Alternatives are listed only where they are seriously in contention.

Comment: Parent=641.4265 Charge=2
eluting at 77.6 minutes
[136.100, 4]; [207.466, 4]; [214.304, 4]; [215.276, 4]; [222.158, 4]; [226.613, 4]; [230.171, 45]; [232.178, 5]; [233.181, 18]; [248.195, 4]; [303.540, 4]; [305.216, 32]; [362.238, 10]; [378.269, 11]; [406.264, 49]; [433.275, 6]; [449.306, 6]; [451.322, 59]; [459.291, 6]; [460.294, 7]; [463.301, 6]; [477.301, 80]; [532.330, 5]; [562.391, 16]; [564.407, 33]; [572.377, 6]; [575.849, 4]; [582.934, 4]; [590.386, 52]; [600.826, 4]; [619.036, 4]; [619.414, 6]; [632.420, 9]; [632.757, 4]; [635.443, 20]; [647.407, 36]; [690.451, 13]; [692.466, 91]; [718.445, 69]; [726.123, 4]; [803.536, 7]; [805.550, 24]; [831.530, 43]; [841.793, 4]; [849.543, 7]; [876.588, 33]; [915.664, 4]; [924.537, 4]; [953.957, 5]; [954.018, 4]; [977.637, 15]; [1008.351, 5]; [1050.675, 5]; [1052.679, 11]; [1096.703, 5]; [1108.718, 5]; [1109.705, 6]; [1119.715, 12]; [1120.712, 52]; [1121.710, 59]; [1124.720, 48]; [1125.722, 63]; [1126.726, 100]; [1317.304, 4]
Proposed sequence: (+304.21)-TAIGALK(+304.21)
ID confidence: 0.99
Alternatives: nothing close
Elemental formula: C46[13C]14H106N10[15N]4O15 | Mass error: +5.6 ppm | Bonds covered: 6 of 6 | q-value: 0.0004 | Protein: 26S proteasome non-ATPase regulatory subunit 13 (Psmd13, Q9WVJ2) | Taxon: Mus musculus
What each peak is: intact tag 305.216, a1 378.269, b1 406.264, a2 449.306, y1 451.322, b2-H2O 459.291, b2 477.301, a3 562.391, y2 564.407, b3-H2O 572.377, b3 590.386, a4 619.414, precursor-H2O++ 632.420, y3 635.443, b4 647.407, a5 690.451, y4 692.466, b5 718.445, a6 803.536, y5 805.550, b6 831.530, y6 876.588

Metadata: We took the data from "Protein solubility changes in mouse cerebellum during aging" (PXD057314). The sample comes from Mus musculus. Protease used: trypsin. Instrument used: Orbitrap Exploris 480. Fragmentation used: HCD.